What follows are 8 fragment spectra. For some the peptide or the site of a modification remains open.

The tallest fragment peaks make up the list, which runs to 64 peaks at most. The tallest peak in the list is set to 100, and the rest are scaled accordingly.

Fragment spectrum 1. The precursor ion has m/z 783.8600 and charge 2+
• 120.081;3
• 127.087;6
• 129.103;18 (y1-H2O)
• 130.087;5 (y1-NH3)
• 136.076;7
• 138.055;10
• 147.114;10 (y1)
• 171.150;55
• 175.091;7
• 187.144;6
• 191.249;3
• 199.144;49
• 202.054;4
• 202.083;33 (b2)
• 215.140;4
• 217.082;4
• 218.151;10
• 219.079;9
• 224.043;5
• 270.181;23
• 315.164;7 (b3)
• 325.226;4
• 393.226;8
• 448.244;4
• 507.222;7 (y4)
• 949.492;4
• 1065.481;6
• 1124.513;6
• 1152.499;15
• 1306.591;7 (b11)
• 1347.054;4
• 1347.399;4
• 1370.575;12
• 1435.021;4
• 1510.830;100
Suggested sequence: SNIEC[+71.0371]DTLIMDNK
Reliability: 90%
From protein: Iron-sulfur cluster assembly protein SufB (sufB, O32162)
Location: 371-383

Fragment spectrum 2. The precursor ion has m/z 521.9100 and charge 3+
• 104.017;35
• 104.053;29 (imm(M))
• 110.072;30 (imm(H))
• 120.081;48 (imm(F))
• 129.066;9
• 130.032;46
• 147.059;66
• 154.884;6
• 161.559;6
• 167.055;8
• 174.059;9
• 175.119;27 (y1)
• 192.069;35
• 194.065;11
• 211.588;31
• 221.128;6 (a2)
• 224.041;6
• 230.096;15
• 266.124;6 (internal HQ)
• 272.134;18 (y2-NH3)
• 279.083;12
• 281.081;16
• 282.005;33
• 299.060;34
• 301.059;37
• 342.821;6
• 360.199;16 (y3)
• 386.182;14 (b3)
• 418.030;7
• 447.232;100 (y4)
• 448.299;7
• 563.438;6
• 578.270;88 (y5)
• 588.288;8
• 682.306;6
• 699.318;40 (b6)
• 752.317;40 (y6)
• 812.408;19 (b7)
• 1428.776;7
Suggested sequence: FTHQGQIC[+71.0371]MSANR
Reliability: 90%
From protein: Benzaldehyde dehydrogenase YfmT (yfmT, O06478)
Location: 280-292

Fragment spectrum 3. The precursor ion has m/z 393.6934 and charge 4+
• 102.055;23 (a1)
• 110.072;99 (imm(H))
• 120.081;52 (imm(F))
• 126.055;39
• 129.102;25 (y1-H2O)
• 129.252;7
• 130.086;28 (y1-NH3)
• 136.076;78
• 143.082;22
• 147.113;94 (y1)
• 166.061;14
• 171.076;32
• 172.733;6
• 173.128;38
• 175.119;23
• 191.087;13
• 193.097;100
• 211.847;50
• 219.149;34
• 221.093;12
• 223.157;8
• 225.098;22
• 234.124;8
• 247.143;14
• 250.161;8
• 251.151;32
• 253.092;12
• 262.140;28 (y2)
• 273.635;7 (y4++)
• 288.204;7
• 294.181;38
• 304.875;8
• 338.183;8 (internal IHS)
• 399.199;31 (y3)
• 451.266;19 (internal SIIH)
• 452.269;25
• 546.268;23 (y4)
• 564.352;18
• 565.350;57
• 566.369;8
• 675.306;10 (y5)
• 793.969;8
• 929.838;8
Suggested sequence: ESIIHSMVEFHDK
Reliability: 90%
Matched intensity: 37%
From protein: 1-deoxy-D-xylulose 5-phosphate reductoisomerase (dxr, O31753)
Location: 241-253

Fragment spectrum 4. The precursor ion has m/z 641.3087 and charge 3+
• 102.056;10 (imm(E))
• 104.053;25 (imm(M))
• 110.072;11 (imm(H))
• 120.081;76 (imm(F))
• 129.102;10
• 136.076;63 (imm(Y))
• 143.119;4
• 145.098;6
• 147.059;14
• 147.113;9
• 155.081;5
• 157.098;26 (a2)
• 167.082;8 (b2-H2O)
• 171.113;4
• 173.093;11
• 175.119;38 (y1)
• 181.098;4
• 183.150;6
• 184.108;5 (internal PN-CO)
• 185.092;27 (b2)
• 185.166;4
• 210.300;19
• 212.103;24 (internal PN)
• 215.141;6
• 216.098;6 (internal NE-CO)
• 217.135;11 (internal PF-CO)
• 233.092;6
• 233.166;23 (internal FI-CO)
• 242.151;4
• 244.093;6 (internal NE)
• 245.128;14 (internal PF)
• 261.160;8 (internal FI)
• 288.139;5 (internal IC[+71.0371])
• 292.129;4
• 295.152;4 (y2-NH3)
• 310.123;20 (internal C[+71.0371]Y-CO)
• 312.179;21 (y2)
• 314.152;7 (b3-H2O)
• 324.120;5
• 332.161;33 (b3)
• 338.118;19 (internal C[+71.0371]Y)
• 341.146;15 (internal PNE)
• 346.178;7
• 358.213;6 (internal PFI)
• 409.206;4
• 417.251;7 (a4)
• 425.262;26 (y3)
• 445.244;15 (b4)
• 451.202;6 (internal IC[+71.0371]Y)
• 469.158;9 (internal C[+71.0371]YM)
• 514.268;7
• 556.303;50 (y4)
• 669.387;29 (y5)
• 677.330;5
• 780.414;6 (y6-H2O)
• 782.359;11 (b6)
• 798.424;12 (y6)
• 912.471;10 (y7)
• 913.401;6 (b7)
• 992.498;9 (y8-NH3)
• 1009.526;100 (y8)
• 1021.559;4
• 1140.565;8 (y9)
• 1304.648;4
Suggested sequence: SPFIC[+71.0371]YMPNELMIHR
Reliability: 90%
From protein: Uncharacterized protein YqeH (yqeH, P54453)
Location: 272-286

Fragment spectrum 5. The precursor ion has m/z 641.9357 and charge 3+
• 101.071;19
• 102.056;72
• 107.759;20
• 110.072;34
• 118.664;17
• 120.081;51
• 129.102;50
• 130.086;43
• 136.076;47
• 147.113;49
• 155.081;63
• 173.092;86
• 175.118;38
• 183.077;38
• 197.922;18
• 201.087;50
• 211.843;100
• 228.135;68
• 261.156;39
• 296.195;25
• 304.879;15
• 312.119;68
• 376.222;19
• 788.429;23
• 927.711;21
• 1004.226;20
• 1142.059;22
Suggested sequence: no peptide assigned

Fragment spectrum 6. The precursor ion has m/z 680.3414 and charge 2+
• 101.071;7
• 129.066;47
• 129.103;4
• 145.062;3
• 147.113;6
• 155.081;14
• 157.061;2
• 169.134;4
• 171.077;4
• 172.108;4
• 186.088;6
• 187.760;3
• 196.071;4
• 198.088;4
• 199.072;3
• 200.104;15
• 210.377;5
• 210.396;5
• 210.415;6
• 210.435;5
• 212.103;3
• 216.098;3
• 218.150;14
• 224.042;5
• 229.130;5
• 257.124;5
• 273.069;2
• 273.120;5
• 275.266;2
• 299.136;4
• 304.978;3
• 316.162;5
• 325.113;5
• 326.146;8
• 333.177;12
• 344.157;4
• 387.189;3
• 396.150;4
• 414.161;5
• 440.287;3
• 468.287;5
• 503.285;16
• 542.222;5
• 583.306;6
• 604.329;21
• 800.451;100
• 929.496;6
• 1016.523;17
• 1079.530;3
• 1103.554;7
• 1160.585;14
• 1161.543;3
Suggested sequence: none found

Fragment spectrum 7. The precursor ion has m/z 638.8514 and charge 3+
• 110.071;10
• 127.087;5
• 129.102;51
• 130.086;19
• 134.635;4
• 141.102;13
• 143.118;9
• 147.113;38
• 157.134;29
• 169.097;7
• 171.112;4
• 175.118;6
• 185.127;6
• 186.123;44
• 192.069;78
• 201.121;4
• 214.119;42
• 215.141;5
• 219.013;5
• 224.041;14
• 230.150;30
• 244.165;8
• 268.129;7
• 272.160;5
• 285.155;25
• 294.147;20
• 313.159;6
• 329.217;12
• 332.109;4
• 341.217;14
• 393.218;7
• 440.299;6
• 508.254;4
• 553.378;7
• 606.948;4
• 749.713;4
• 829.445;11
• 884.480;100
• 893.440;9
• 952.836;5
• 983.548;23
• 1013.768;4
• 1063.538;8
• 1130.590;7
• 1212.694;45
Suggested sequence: unidentified

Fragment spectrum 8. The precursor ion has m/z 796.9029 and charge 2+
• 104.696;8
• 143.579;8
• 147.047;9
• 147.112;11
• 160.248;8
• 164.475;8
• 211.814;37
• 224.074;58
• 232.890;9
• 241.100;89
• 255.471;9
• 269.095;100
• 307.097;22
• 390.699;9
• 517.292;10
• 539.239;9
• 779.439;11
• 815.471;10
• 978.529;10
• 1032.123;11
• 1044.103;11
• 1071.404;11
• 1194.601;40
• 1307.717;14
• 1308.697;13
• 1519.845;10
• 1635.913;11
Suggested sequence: unassigned

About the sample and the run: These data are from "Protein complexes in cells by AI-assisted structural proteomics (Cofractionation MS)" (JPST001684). Sample source (organism): Bacillus subtilis subsp. subtilis str. 168. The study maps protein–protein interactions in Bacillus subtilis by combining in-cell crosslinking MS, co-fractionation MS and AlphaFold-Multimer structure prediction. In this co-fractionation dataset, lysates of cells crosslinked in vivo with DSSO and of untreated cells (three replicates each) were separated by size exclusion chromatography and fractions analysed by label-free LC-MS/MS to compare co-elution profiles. Enzyme: trypsin. These spectra were measured on Q Exactive.